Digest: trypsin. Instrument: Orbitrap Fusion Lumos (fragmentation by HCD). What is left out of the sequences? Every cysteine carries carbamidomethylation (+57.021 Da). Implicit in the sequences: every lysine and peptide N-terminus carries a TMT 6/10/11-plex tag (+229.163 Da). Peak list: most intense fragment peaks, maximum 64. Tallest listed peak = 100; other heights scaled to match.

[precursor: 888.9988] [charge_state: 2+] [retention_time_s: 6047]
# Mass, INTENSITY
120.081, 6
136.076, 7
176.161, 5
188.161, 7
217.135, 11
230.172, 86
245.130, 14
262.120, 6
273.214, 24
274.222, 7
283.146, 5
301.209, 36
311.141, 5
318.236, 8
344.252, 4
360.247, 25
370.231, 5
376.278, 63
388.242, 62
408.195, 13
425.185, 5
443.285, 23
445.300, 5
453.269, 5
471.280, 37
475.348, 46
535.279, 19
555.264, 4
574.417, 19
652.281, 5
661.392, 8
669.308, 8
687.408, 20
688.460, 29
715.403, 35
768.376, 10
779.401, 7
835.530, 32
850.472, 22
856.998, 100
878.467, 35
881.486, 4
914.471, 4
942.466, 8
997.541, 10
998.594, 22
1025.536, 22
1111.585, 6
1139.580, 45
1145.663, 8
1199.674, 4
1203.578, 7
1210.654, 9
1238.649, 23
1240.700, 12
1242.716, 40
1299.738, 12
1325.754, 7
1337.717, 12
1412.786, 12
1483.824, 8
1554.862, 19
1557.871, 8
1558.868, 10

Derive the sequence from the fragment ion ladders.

Precursor m/z 888.9988, charge 2+, neutral mass 1775.983 Da.

y series, read from the C-terminus, beginning at water plus a proton (19.018):
y1 376.278: +357.260 = K(+229.16)
y2 475.348: +99.070 = V
y3 574.417: +99.069 = V
y4 688.460: +114.043 = N
y5 835.530: +147.070 = F
y6 998.594: +163.064 = Y
y7 1145.663: +147.069 = F
y8 1242.716: +97.053 = P
Spacing between the final y ion and MH+: 534.27 = a gap, not read here

b ladder, starting at 1.007 for a proton, read from the N-terminus:
b1 301.209: +300.202 = A with the terminal +229.16
b2 388.242: +87.033 = S
b3 535.279: +147.037 = M(+15.99)
b5 779.401: +244.122 = a gap that fits F + P, or L/I + M (order open)
b6 942.466: +163.065 = Y
b8 1203.578: +261.112 = a gap that fits F + N (order open)
Going from the last b ion to the whole peptide (MH+ minus water): 555.40 = a gap, not read here

We match the spectrum to ASM(ox)PFYFNVVK, calculated mass 1775.969 Da.

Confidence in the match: 0.99
Peak labels:
m/z 856.998: precursor-CH4SO 2+
m/z 230.172: tag ion
m/z 376.278: y1
m/z 388.242: b2
m/z 475.348: y2
m/z 1139.580: b8-CH4SO
m/z 1242.716: y8
m/z 471.280: b3-CH4SO
m/z 301.209: b1
m/z 715.403: b5-CH4SO
m/z 878.467: b6-CH4SO
m/z 835.530: y5
m/z 688.460: y4
m/z 360.247: a2
m/z 273.214: a1
m/z 1238.649: b9-CH4SO
m/z 998.594: y6
m/z 1025.536: b7-CH4SO
m/z 574.417: y3
m/z 535.279: b3
m/z 408.195: internal PFY
m/z 1412.786: y10-CH4SO
m/z 1337.717: b10-CH4SO
m/z 768.376: internal PFYFNV
m/z 1145.663: y7
m/z 669.308: internal PFYFN
m/z 942.466: b6
m/z 1325.754: y9-CH4SO
m/z 779.401: b5
m/z 136.076: immonium Y
m/z 1203.578: b8
m/z 120.081: immonium F
m/z 425.185: internal YFN
m/z 370.231: b2-H2O
m/z 914.471: a6
m/z 555.264: internal PFYF